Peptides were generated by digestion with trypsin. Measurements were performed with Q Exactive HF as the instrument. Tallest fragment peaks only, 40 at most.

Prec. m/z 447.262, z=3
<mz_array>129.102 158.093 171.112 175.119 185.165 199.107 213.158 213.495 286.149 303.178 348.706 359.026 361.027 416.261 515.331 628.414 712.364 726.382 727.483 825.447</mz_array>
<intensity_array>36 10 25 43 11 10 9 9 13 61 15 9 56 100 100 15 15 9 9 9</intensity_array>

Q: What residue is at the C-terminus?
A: It is arginine (R).

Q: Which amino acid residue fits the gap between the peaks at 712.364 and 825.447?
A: Gap 113.083: leucine or isoleucine (L/I), residue mass 113.084.

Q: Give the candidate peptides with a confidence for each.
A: TPDGKNVLVIGAR
Estimated confidence: 0.99

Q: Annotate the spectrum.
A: y1-17 158.093; a2 171.112; y1 175.119; VL-28 internal 185.165; b2 199.107; VL internal 213.158; y3-17 286.149; y3 303.178; y4 416.261; y5 515.331; y6 628.414; b7 712.364; y7 727.483; b8 825.447

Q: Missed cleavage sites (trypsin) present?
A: Yes, 1; the enzyme did not cut after K5.

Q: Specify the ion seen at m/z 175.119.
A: That's y1 at m/z 175.119, in other words the last residue (R), charge 1+.

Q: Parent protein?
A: Purine-nucleoside phosphorylase (NMQ05_06340, A0ACD4BA13, Microbacterium maritypicum), residues 85 to 97 (not unique: other genes encoding it, 1).

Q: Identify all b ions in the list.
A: b2, b7 and b8.